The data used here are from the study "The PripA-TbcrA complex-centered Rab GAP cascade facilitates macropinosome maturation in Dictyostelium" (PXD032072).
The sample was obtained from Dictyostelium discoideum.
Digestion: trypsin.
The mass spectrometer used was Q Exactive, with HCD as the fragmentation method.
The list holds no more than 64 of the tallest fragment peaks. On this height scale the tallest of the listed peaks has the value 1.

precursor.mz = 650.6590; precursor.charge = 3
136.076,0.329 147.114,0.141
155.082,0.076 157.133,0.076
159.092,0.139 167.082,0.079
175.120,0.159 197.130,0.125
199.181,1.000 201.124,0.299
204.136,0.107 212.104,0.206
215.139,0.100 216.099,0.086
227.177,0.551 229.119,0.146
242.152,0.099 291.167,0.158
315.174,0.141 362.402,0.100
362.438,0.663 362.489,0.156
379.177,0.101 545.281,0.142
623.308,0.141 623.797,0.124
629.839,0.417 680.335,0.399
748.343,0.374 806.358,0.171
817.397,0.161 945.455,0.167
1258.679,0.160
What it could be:
1. IIIDSYGGWGAHGGGAFSGK (confidence 0.90)
Modifications: none | Elemental formula: C89H128N24O26 | Theoretical neutral mass: 1948.9432 Da | Error: +6.2 ppm | Backbone bonds with an ion: 9 of 19 | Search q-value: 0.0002 | Source protein: S-adenosylmethionine synthase (metK, Q54F07) | Taxon: Dictyostelium discoideum
Ions assigned: 147.114 -> y1; 204.136 -> y2; 291.167 -> y3; 623.308 -> y7; 680.335 -> y8; 817.397 -> y9; 945.455 -> y11; 748.343 -> y16 2+; 227.177 -> b2; 199.181 -> a2; 201.124 -> internal ID-CO; 229.119 -> internal ID; 136.076 -> Y immonium; 159.092 -> W immonium